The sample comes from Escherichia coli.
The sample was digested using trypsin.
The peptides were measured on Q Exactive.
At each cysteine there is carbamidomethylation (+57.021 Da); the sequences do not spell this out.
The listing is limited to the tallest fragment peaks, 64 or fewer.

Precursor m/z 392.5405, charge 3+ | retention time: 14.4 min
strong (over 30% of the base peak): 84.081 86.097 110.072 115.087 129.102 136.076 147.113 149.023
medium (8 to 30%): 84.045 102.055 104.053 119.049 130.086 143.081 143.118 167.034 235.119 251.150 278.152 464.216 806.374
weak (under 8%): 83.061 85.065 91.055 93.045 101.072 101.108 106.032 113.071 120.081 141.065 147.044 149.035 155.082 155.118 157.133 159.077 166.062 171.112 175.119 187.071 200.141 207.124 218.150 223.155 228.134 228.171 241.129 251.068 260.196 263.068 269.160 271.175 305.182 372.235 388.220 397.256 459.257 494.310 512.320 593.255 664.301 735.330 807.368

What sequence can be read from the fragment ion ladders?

The precursor sits at m/z 392.5405 with charge 3+, so the neutral mass is 1174.600 Da.

Reading the y ions from the C-terminus, with water plus a proton (19.018) as the start:
y1 147.113: +128.095 = K
y2 278.152: +131.039 = M
y 464.216: +186.064 = maybe W, or A + D, or E + G; order not shown
y 593.255: +129.039 = E
y 664.301: +71.046 = A
y 735.330: +71.029 = A
y 806.374: +71.044 = A
Remaining mass between the last y ion and MH+: 369.23 = a gap, left open

b series, N-terminal residue first, counted from a proton (1.007):
b2 143.081: +142.074 = a gap consistent with A + A
b 512.320: +369.239 = a gap, left open

Given the precursor mass, the b ion at 143.081 and the y ion at 806.374 break bonds that are 227.16 apart: maybe K + V; order not shown

So far the sequence reads {142.074}{227.16}AAAE{186.064}MK, with masses in place of the unread parts.

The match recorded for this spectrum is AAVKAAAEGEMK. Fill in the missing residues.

142.074 Da is AA, whose residues add up to 142.074.
227.16 Da is VK, whose residues add up to 227.163.
186.064 Da is GE, whose residues add up to 186.064.
The peptide's calculated mass is 1174.602 Da.

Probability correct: 0.99
Peak labels: 84.045 -> Imm-E-18, 84.081 -> Imm-K-17, 101.108 -> Imm-K, 102.055 -> Imm-E, 104.053 -> Imm-M, 115.087 -> a2, 129.102 -> y1-18, 130.086 -> y1-17, 143.081 -> b2, 147.113 -> y1, 271.175 -> internal KAA, 278.152 -> y2, 464.216 -> y4, 494.310 -> b6-18, 512.320 -> b6, 593.255 -> y5, 664.301 -> y6, 735.330 -> y7, 806.374 -> y8